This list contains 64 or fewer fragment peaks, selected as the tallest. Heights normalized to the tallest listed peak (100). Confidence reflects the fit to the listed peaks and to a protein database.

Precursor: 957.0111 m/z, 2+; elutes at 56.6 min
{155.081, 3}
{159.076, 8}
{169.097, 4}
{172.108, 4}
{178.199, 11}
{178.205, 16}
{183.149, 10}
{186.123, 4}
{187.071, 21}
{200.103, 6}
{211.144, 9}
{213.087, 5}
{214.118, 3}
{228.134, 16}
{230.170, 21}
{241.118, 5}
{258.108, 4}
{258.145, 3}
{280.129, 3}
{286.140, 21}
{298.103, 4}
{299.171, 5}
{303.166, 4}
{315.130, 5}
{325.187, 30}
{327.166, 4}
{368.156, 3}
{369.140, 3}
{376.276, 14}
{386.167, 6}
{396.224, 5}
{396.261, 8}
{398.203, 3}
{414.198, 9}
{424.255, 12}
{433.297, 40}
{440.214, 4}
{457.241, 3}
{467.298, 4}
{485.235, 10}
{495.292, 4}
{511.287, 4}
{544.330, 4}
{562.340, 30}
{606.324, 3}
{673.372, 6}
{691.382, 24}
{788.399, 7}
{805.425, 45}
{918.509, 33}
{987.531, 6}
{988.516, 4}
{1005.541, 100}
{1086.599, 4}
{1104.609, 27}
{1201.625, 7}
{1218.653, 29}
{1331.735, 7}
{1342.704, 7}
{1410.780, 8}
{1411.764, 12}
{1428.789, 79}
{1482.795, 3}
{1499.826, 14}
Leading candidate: DAVQAPLNVSLNEEGK[TMT6plex]
How sure: 0.99
Mods: a TMT 6/10/11-plex tag on K16; Monoisotopic mass: 1912.0105 Da; Error: -1.5 ppm; Backbone bonds with an ion: 14 of 15; Species: Mus musculus
Peak labels: 159.076 a2 | 169.097 internal AP | 172.108 internal QA-CO | 183.149 internal PL-CO | 186.123 internal NV-CO | 187.071 b2 | 200.103 internal QA | 211.144 internal PL | 214.118 internal NV | 228.134 internal VQ | 230.170 whole tag | 258.145 a3 | 286.140 b3 | 299.171 internal AVQ | 325.187 internal PLN | 376.276 y1 | 396.224 internal VQAP | 414.198 b4 | 424.255 internal PLNV | 433.297 y2 | 457.241 a5 | 485.235 b5 | 511.287 internal PLNVS | 544.330 y3-H2O | 562.340 y3 | 673.372 y4-H2O | 691.382 y4 | 788.399 y5-NH3 | 805.425 y5 | 918.509 y6 | 987.531 y7-H2O | 988.516 y7-NH3 | 1005.541 y7 | 1086.599 y8-H2O | 1104.609 y8 | 1201.625 y9-NH3 | 1218.653 y9 | 1331.735 y10 | 1410.780 y11-H2O | 1411.764 y11-NH3 | 1428.789 y11 | 1482.795 y12-NH3 | 1499.826 y12

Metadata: organism=Mus musculus. enzyme=trypsin. Which instrument and fragmentation? Orbitrap Fusion Lumos and HCD.